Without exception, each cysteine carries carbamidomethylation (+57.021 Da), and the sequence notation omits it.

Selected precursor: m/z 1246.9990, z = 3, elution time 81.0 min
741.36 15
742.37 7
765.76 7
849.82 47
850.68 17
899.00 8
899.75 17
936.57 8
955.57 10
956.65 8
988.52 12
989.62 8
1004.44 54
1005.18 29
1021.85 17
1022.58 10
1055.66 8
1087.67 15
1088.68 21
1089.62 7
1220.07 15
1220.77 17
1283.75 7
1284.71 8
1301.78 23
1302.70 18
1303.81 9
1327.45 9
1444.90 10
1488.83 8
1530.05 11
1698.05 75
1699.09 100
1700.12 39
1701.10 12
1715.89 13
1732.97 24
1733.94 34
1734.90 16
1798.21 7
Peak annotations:
y16 1698.05
y19^2+ 1004.44
y16^2+ 849.82
b17 1732.97
b12 1301.78
b12 13C 1302.70
y11 1220.77
b20^2+ 1021.85
y24^2+ 1220.07
b10 1087.67
b17-NH3 1715.89
b9 988.52
y14 1530.05
y18^2+ 955.57
b12-NH3 1284.71
y8 936.57
b9 13C 989.62
y17^2+ 899.00
b12-H2O 1283.75
y14^2+ 765.76
Best candidate: MPMEGIDTIVTLGEGSTPLVPAPVLGQVLDAEVYVK [90%]
Mods: none | Matched intensity: 51% | Cleavages seen: 10 of 35 | Order not shown by the fragments: M1-I9, T11-L12, G13-T17, P21-A22, P23-L25, G26-V28, L29-K36

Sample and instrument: In terms of species, the sample is from Cutibacterium granulosum DSM 20700. Digestion enzyme: trypsin. Note that the data were acquired on Orbitrap Fusion Lumos with CID fragmentation. The fragment scans are low resolution (about ±0.5 m/z).